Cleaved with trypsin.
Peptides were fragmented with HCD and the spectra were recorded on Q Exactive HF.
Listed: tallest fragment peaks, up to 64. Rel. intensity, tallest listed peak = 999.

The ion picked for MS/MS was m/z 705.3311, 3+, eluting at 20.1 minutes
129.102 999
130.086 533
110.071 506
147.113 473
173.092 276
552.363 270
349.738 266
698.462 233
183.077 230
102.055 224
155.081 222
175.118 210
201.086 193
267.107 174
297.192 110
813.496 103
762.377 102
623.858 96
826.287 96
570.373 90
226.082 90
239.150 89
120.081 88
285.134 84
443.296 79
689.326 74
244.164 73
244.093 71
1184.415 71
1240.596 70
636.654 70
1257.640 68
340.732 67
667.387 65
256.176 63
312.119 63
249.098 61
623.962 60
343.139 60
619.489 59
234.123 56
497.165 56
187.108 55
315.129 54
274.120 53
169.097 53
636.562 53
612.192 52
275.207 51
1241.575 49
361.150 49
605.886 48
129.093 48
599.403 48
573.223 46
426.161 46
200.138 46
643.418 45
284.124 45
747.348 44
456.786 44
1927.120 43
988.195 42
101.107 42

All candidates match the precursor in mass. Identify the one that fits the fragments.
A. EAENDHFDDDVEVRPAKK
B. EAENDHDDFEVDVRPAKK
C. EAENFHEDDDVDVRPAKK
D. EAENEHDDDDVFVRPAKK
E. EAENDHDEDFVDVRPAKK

Result: C, EAENFHEDDDVDVRPAKK.

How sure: confident
Peak annotations: 147.113 = y(1) | 275.207 = y(2) | 443.296 = y(4) | 599.403 = y(5) | 698.462 = y(6) | 349.738 = y(6)^2 | 813.496 = y(7) | 456.786 = y(8)^2 | 1257.640 = y(11) | 762.377 = y(13)^2 | 201.086 = b(2) | 129.102 = y(1)-H2O | 130.086 = y(1)-NH3 | 1240.596 = y(11)-NH3 | 183.077 = b(2)-H2O | 312.119 = b(3)-H2O | 426.161 = b(4)-H2O | 573.223 = b(5)-H2O | 1184.415 = b(10)-H2O | 102.055 = a(1) | 173.092 = a(2) | 169.097 = PA internal | 200.138 = AK internal | 226.082 = EN-H2O internal | 244.093 = EN internal | 249.098 = HE-H2O internal | 256.176 = VR internal | 267.107 = HE internal | 285.134 = FH internal | 297.192 = PAK internal | 315.129 = AEN internal | 497.165 = HEDD internal | 101.107 = imm. K | 110.071 = imm. H | 120.081 = imm. F